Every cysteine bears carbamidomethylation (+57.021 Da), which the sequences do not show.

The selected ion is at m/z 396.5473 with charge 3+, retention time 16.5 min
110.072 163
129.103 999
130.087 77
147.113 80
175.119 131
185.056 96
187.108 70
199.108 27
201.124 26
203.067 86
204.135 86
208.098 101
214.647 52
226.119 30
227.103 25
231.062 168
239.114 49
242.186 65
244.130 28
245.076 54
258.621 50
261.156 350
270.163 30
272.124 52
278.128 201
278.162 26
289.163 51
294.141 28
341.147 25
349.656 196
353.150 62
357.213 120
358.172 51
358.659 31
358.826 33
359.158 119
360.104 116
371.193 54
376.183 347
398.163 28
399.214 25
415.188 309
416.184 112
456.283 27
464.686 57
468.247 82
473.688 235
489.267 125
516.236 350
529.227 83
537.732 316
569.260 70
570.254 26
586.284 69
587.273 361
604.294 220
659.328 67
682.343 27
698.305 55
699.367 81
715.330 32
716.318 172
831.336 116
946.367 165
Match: LKDVQDLDGGK
How sure: 0.99
Modifications: none
Precursor error: +0.6 ppm
Species: Homo sapiens
Observed mass: 1186.620 Da
Stretches of unproven order: L1-K2
Ion assignments:
129.10 y1-H2O
130.09 y1-NH3
147.11 y1
187.11 y2-NH3
204.14 y2
242.19 b2
244.13 y3-NH3
261.16 y3
294.14 y6-NH3++
357.21 b3
358.17 y4-H2O
359.16 y4-NH3
376.18 y4
456.28 b4
489.27 y5
586.28 y6-H2O
587.27 y6-NH3
604.29 y6
682.34 b6-NH3
699.37 b6
715.33 y7-NH3

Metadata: Sample from Homo sapiens. Dissociation method: HCD.